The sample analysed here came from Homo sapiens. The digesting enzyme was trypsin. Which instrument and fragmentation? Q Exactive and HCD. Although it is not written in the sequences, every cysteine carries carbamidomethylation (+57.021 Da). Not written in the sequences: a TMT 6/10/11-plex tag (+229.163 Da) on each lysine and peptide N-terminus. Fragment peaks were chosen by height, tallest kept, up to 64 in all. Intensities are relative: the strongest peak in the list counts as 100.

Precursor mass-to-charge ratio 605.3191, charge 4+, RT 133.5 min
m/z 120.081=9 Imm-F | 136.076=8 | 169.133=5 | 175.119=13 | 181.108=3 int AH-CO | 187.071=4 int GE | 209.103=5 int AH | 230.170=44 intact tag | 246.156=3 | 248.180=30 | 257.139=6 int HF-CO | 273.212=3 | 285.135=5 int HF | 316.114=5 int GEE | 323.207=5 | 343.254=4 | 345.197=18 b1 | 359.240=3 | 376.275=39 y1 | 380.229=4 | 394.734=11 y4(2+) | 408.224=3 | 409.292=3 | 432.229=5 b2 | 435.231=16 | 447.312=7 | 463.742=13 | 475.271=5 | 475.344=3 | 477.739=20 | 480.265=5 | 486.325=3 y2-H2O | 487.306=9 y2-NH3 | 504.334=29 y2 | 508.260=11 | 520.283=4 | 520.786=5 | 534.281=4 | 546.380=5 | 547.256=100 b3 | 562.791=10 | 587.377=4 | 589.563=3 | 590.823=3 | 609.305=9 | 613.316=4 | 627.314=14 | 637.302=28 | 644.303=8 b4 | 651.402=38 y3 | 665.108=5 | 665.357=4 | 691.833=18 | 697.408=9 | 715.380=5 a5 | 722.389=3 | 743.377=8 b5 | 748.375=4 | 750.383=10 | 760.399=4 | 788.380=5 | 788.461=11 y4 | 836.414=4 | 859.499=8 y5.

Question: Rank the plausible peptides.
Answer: DSDPVM(ox)AGIGEEIAHFQK [0.90]